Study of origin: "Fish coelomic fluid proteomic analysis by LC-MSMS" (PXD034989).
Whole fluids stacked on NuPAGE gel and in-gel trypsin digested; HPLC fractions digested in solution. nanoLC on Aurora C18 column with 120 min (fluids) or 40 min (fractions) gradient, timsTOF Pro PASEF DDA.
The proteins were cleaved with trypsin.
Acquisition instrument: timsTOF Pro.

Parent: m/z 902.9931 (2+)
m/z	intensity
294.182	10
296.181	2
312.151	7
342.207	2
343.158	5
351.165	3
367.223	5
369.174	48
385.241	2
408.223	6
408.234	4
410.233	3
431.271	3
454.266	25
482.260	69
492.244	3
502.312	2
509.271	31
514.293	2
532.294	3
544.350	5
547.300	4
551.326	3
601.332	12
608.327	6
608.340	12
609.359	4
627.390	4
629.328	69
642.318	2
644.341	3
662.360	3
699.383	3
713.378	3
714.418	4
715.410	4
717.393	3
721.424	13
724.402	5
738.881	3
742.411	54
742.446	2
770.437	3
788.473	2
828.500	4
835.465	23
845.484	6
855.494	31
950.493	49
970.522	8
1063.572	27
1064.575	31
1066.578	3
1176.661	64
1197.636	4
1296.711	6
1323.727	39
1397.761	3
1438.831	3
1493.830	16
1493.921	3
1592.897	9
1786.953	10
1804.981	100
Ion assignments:
| m/z | ion |
|---|---|
| 294.182 | y2 |
| 312.151 | b3 |
| 343.158 | internal LDN |
| 351.165 | b4-H2O |
| 369.174 | b4 |
| 408.223 | y3 |
| 454.266 | a5 |
| 482.260 | b5 |
| 492.244 | y4-NH3 |
| 509.271 | y4 |
| 532.294 | y9 2+ |
| 601.332 | a6 |
| 608.340 | y5 |
| 629.328 | b6 |
| 662.360 | y11 2+ |
| 714.418 | a7 |
| 721.424 | y6 |
| 724.402 | b7-H2O |
| 742.411 | b7 |
| 835.465 | y7 |
| 845.484 | y15 2+ |
| 855.494 | b8 |
| 950.493 | y8 |
| 970.522 | b9 |
| 1063.572 | y9 |
| 1064.575 | y9 13C |
| 1176.661 | y10 |
| 1197.636 | b11 |
| 1296.711 | b12 |
| 1323.727 | y11 |
| 1397.761 | b13 |
| 1493.830 | y13 |
| 1592.897 | y14 |
| 1804.981 | precursor |
Sequence: DPVGLFLLDNIVTNFK
Conf.: firm
Alternative assignments: nothing close
PTMs: none
Molecular formula: C85H133N19O24
Calculated monoisotopic mass: 1803.9771 Da
Mass error: -3.0 ppm
Precursor neutral mass: 1803.972 Da